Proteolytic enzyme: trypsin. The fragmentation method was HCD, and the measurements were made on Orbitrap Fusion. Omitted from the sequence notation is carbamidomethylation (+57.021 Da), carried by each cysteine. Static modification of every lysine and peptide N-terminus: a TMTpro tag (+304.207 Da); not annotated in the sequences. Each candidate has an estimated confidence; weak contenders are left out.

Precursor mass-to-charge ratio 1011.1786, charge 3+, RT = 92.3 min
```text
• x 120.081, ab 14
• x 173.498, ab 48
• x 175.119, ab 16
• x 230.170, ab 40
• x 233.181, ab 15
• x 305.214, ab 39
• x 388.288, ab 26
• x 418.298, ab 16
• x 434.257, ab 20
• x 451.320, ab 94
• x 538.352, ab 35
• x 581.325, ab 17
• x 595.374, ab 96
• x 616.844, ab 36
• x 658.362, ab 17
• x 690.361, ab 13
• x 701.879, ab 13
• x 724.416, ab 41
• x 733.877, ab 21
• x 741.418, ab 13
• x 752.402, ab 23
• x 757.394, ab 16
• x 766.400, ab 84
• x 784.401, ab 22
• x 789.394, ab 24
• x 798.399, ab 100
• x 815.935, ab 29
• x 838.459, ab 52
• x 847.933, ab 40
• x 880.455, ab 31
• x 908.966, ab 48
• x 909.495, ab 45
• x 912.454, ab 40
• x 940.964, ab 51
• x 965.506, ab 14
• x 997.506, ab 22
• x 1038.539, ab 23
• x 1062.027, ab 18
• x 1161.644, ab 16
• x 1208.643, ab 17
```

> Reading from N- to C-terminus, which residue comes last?
Lysine, i.e. K.

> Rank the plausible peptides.
LREELSEAM[Oxidation]SEVEGLEANEGSK [highly likely]

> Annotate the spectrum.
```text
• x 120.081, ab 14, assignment none
• x 173.498, ab 48, assignment none
• x 175.119, ab 16, assignment none
• x 230.170, ab 40, assignment none
• x 233.181, ab 15, assignment none
• x 305.214, ab 39, assignment cleaved tag
• x 388.288, ab 26, assignment none
• x 418.298, ab 16, assignment b1
• x 434.257, ab 20, assignment none
• x 451.320, ab 94, assignment y1
• x 538.352, ab 35, assignment y2
• x 581.325, ab 17, assignment b7²⁺
• x 595.374, ab 96, assignment y3
• x 616.844, ab 36, assignment b8²⁺
• x 658.362, ab 17, assignment none
• x 690.361, ab 13, assignment b9²⁺
• x 701.879, ab 13, assignment none
• x 724.416, ab 41, assignment y4
• x 733.877, ab 21, assignment b10²⁺
• x 741.418, ab 13, assignment none
• x 752.402, ab 23, assignment none
• x 757.394, ab 16, assignment none
• x 766.400, ab 84, assignment none
• x 784.401, ab 22, assignment none
• x 789.394, ab 24, assignment b11-H2O²⁺
• x 798.399, ab 100, assignment b11²⁺
• x 815.935, ab 29, assignment none
• x 838.459, ab 52, assignment y5
• x 847.933, ab 40, assignment b12²⁺
• x 880.455, ab 31, assignment none
• x 908.966, ab 48, assignment none
• x 909.495, ab 45, assignment y6
• x 912.454, ab 40, assignment b13²⁺
• x 940.964, ab 51, assignment b14²⁺
• x 965.506, ab 14, assignment none
• x 997.506, ab 22, assignment b15²⁺
• x 1038.539, ab 23, assignment y7
• x 1062.027, ab 18, assignment b16²⁺
• x 1161.644, ab 16, assignment b7
• x 1208.643, ab 17, assignment y9
```

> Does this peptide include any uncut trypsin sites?
Total missed: 1 (after R2).

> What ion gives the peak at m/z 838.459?
The peak at m/z 838.459 is y5: the last 5 residues (NEGSK), charge 1+.